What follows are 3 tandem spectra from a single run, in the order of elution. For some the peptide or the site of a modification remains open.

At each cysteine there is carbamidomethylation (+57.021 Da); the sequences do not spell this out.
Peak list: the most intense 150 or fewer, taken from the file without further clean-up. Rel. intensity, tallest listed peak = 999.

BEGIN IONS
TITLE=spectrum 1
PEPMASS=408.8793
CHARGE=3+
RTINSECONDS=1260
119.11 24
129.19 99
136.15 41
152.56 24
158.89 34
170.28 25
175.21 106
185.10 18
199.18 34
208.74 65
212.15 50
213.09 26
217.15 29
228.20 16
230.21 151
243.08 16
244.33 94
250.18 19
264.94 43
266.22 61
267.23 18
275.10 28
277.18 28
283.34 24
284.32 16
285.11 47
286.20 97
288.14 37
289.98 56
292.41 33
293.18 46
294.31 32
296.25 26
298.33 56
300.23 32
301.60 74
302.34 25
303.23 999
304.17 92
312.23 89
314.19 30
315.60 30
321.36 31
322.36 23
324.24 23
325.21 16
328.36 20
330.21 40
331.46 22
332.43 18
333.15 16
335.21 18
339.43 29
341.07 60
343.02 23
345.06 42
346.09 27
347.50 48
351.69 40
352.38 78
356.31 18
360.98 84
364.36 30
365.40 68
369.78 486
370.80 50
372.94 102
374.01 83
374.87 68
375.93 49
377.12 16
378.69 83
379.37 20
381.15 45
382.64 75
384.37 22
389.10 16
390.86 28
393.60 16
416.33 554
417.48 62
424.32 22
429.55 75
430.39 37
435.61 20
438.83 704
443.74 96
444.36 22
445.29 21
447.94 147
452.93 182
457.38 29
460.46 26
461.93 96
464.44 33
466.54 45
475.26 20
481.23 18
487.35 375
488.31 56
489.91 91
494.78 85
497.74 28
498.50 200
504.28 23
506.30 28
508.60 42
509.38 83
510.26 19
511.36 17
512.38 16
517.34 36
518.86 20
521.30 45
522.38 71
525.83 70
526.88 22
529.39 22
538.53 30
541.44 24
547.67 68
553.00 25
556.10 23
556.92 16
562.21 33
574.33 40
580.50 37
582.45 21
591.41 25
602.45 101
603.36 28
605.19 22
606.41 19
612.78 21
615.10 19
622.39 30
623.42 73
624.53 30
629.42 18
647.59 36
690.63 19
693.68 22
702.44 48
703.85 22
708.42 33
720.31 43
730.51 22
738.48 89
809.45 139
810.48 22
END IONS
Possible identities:
* Q(+0.98)EGKTYTLGAR - 90%
Error: +1.2 ppm; Matched intensity: 25%
Peak annotations:
  136.15 immonium Y
  175.21 y1
  286.20 y3-NH3
  303.23 y3
  416.33 y4
  417.48 y4 M+1
  444.36 b4
  452.93 b8-H2O^2+
  461.93 b8^2+
  708.42 b6
  809.45 b7
  810.48 b7 M+1

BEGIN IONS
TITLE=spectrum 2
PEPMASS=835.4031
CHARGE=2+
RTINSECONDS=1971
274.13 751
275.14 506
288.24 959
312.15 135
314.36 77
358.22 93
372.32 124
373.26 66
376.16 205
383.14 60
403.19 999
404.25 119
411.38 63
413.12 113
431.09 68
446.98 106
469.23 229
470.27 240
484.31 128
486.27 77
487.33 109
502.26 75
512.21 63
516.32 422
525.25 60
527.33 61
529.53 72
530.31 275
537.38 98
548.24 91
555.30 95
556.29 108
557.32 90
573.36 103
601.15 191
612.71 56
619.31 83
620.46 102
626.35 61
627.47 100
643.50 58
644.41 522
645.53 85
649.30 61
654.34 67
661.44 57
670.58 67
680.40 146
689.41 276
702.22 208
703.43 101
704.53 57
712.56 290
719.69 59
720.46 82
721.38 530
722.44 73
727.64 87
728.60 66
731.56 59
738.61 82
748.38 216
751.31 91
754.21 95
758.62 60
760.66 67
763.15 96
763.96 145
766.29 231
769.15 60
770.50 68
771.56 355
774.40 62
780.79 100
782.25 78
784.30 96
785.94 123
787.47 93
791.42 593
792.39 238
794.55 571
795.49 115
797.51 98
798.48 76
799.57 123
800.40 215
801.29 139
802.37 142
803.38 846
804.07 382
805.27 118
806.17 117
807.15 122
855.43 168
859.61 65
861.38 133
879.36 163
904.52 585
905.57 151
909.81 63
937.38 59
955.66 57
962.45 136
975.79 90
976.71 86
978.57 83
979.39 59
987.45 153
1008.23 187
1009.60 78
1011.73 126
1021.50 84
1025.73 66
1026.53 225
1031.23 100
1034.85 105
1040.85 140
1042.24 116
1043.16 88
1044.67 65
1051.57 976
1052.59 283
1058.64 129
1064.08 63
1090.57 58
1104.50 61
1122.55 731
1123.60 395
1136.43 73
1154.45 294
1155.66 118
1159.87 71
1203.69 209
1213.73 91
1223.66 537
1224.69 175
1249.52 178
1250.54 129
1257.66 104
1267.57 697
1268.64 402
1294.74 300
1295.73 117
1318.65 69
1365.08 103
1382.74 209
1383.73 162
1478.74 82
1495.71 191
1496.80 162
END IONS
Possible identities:
* VEM(+15.99)ATAMLM(+31.99)QLDLR - 70%
* VEM(+15.99)ATAM(+31.99)LMQLDLR - 20%
The peaks do not settle the modification site.
Peak annotations (first sequence):
  288.24 y2
  358.22 b3-H2O
  376.16 b3
  403.19 y3
  404.25 y3 M+1
  516.32 y4
  530.31 b5-H2O
  548.24 b5
  619.31 b6
  626.35 y5-H2O
  644.41 y5
  645.53 y5 M+1
  721.38 y12^2+
  785.94 y13^2+
  1026.53 b9
  1051.57 y8
  1052.59 y8 M+1
  1104.50 y9-H2O
  1122.55 y9
  1123.60 y9 M+1
  1136.43 b10-H2O
  1154.45 b10
  1223.66 y10
  1224.69 y10 M+1
  1249.52 b11-H2O
  1267.57 b11
  1268.64 b11 M+1
  1294.74 y11
  1295.73 y11 M+1
  1495.71 b13
  1496.80 b13 M+1

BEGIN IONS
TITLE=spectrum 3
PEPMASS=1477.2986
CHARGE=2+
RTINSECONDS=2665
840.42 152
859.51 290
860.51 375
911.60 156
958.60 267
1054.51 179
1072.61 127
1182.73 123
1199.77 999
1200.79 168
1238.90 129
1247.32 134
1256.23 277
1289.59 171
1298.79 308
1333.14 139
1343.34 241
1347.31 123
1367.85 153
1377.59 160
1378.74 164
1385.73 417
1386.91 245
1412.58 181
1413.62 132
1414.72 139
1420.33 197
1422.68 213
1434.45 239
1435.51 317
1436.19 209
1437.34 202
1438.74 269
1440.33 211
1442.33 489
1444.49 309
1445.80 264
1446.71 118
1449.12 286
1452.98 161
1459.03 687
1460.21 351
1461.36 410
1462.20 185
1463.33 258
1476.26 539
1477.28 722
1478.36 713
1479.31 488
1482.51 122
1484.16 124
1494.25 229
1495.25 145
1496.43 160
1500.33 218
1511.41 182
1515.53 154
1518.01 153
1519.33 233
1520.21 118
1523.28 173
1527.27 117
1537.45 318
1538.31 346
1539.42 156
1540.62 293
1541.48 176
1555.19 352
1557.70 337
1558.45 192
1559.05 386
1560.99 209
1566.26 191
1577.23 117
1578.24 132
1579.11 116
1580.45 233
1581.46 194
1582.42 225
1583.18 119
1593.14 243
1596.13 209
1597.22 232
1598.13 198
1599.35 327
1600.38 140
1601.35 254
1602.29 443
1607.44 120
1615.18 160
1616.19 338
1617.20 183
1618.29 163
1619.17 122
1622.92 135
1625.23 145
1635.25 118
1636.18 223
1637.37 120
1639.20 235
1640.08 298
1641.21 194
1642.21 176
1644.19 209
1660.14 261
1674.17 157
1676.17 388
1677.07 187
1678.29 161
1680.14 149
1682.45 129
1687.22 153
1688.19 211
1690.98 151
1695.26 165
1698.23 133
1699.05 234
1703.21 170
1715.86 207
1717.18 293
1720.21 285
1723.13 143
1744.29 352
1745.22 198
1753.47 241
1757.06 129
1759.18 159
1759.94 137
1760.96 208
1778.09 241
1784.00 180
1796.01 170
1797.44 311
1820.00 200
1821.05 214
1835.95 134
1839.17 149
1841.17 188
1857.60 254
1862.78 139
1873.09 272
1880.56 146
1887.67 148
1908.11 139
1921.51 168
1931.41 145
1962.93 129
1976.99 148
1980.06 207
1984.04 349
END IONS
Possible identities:
* ILTDPTLVVQEGETASVQLVQEVLQSR with an M+1 precursor - 45%
* another sequence or form - 55%
Peak annotations:
  859.51 y7
  958.60 y8
  1199.77 y10
  1200.79 y10 M+1
  1298.79 y11
  1378.74 b13-NH3
  1385.73 y12
  1386.91 y12 M+1
  1557.70 y14
  1873.09 y17

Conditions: Sample conditions: organism: Oscillatoria lutea; material: cell envelope. Cleaved with trypsin. Spectra were acquired by CID fragmentation; the instrument was LTQ Orbitrap Elite. Fragment tolerance: 0.5 m/z.